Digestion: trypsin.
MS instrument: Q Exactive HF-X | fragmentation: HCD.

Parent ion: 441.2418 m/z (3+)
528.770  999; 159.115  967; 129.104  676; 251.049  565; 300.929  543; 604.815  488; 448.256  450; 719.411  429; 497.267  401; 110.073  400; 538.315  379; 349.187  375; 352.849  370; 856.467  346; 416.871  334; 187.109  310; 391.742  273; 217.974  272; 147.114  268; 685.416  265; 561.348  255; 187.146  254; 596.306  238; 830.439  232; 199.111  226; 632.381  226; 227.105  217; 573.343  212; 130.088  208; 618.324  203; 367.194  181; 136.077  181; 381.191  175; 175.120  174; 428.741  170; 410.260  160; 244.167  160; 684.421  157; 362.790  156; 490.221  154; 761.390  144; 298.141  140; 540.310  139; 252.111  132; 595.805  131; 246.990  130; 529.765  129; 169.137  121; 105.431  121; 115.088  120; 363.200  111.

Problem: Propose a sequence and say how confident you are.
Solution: ITNHHSAIVSSR
Confidence: very high, 99%

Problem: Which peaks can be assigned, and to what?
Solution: 110.073 = Imm-H | 175.120 = y(1) | 187.146 = a(2) | 349.187 = y(3) | 381.191 = b(7)^2 | 428.741 = y(8)^2 | 448.256 = y(4) | 490.221 = internal-TNHH | 497.267 = y(9)^2 | 561.348 = y(5) | 595.805 = y(11)-H2O^2 | 596.306 = y(11)-NH3^2 | 604.815 = y(11)^2 | 632.381 = y(6) | 719.411 = y(7) | 856.467 = y(8)